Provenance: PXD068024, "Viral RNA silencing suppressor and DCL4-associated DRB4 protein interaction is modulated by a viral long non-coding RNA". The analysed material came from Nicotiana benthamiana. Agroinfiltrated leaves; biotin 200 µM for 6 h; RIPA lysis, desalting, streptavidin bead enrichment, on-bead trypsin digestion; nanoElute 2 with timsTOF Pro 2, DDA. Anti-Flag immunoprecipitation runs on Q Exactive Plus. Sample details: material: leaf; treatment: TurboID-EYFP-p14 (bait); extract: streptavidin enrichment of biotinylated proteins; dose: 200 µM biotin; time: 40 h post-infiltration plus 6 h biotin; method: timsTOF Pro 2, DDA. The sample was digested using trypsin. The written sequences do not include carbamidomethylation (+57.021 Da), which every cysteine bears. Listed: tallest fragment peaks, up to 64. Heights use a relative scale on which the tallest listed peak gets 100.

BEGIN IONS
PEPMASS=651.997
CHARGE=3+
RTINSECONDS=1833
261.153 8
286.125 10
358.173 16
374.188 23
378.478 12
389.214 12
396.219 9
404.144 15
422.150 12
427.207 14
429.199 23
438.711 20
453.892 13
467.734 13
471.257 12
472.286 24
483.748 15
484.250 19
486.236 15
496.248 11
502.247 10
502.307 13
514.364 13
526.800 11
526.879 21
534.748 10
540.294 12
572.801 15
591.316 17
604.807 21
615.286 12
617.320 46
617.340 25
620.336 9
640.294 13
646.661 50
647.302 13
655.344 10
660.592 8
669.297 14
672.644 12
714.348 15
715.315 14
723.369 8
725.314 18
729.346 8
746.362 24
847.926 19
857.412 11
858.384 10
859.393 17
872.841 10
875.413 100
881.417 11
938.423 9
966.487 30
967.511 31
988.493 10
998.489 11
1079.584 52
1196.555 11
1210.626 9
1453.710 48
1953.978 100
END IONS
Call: IKGVEYEFIEEDLQNK
Posterior probability: 0.99
Elemental formula: C88H136N20O30 | Monoisotopic mass: 1952.9731 Da | Explained intensity: 43% | Measured neutral mass: 1952.969 Da | Order not fixed by the main ion series: I1-E5, Y6-F8, N15-K16
Peaks accounted for: 261.15 (y2), 389.21 (y3), 502.31 (y4), 617.32 (y5), 746.36 (y6), 875.41 (y7), 988.49 (y8), 714.35 (y11^2+), 966.49 (b8), 483.75 (b8^2+), 1079.58 (b9), 540.29 (b9^2+), 604.81 (b10^2+), 729.35 (y6-17), 857.41 (y7-18), 858.38 (y7-17), 429.20 (y7-18^2+), 486.24 (y8-17^2+), 1953.98 (parent)